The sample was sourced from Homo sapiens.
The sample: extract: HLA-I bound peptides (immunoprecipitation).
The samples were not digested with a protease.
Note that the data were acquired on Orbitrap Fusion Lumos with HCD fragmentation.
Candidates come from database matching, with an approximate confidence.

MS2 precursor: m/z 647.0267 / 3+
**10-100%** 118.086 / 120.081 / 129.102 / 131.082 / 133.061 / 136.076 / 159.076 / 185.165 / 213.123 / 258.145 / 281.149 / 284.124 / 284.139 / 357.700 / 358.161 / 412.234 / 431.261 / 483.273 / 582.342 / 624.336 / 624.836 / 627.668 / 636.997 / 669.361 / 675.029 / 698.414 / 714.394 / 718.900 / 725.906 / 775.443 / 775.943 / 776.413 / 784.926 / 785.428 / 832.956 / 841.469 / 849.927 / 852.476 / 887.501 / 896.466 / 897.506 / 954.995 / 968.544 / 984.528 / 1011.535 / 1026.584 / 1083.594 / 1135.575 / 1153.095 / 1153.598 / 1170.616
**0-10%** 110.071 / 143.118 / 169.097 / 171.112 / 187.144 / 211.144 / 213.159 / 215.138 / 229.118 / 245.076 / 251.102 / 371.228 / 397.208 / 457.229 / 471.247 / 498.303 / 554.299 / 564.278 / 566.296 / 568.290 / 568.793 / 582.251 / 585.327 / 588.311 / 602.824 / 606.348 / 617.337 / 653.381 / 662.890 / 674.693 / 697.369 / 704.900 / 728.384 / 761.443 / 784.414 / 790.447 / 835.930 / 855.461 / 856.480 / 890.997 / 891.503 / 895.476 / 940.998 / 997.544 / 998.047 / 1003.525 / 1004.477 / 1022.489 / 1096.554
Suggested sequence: SAVLDELKVAQAPWKAVN
Probability: 99%
PTMs: none; Chemical formula: C88H143N23O26; Calculated mass: 1938.0575 Da; Explained intensity: 43%; Backbone bonds with an ion: 13 of 17; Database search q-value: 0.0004; Precursor neutral mass: 1938.058 Da; Stretches of unproven order: S1-A2, D5-E6, K15-V17
Peak annotations: 133.061: y1, 431.261: y4, 617.337: y5, 714.394: y6, 357.700: y6^2, 785.428: y7, 984.528: y9, 1083.594: y10, 606.348: y11^2, 662.890: y12^2, 784.926: y14^2, 841.469: y15^2, 890.997: y16^2, 159.076: b2, 258.145: b3, 371.228: b4, 728.384: b7, 856.480: b8, 1026.584: b10, 697.369: y6-NH3, 896.466: y8-NH3, 718.900: y13-NH3^2, 776.413: y14-NH3^2, 832.956: y15-NH3^2, 131.082: a2, 358.161: internal LDE, 412.234: internal PWK, 457.229: internal VLDE, 471.247: internal LDEL, 483.273: internal APWK, 582.342: internal PWKAV, 891.503: y16^2 M+1